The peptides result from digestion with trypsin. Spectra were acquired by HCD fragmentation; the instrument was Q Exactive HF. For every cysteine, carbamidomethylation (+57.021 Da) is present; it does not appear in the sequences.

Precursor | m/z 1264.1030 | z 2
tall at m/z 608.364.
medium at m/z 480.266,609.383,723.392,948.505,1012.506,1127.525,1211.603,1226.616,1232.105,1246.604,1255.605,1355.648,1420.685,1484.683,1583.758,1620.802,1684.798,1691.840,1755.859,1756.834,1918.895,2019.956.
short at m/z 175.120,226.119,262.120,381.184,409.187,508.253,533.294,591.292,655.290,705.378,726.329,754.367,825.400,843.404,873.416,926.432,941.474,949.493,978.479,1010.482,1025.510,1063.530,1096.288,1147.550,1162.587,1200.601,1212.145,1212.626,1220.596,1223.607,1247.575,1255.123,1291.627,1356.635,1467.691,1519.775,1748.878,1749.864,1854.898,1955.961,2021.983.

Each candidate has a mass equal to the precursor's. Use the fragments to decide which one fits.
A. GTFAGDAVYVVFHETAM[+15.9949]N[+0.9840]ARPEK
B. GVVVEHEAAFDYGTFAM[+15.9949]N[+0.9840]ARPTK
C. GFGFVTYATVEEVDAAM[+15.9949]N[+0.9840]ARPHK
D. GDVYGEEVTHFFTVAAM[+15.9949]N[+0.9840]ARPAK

Answer: C

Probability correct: 0.99
Fragment ions: y5 (608.36); y6 (723.39); y8 (941.47); y9 (1012.51); y10 (1127.53); y11 (1226.62); y12 (1355.65); y13 (1484.68); y14 (1583.76); y15 (1684.80); y16 (1755.86); y17 (1918.90); y18 (2019.96); y18++ (1010.48); b3 (262.12); b4 (409.19); b5 (508.25); b8 (843.40); y9-CH4SO (948.51); y10-CH4SO (1063.53); y13-CH4SO (1420.69); y15-CH4SO (1620.80); y16-CH4SO (1691.84); y17-CH4SO (1854.90); y18-CH4SO (1955.96); y18-CH4SO++ (978.48); b6-H2O (591.29); b7-H2O (754.37); b8-H2O (825.40); b9-H2O (926.43); b10-H2O (1025.51); a5 (480.27); precursor-CH4SO++ (1232.11); precursor-NH3++ (1255.61)